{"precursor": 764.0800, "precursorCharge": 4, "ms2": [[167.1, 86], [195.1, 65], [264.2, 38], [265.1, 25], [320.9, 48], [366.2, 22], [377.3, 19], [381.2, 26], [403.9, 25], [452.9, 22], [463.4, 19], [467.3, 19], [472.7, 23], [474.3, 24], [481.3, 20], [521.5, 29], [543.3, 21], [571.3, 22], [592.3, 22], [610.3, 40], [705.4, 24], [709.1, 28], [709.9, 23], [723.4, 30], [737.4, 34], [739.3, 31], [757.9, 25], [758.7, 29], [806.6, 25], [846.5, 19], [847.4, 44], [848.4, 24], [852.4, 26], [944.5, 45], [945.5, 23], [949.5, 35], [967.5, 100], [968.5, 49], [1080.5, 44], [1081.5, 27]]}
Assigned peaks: y3 +PHK at 381.2, y7 at 847.4, y8 +P at 944.5, y9^2 +P at 521.5, y13^2 at 758.7, b3 +EVH at 366.2, b4 +D at 481.3, b5 +E at 610.3, b6 +L at 723.4, b7 +E at 852.4, b8 +D at 967.5, b9 +L at 1080.5, y8-98 at 846.5, y15-98^2 at 806.6, b5-18 at 592.3, b6-18 at 705.4, b8-18 at 949.5, precursor-98^4 at 739.3, y7 isotope at 848.4, y8 isotope at 945.5, b8 isotope at 968.5, b9 isotope at 1081.5
Proposed sequence: EVHDELEDLPS[+79.9663]PPPPLS[+79.9663]PPPTTS[+79.9663]PHK
Estimated probability: 0.80
Competing matches: EVHDELEDLPS[+79.9663]PPPPLS[+79.9663]PPPTT[+79.9663]SPHK 0.10; EVHDELEDLPS[+79.9663]PPPPLS[+79.9663]PPPT[+79.9663]TSPHK 0.10
Measured neutral mass: 3052.291 Da

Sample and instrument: Organism(s): Mus musculus. The mass spectrometer used for acquisition was Orbitrap Fusion Lumos. Fragments were measured at unit resolution, so match them within 0.5 m/z.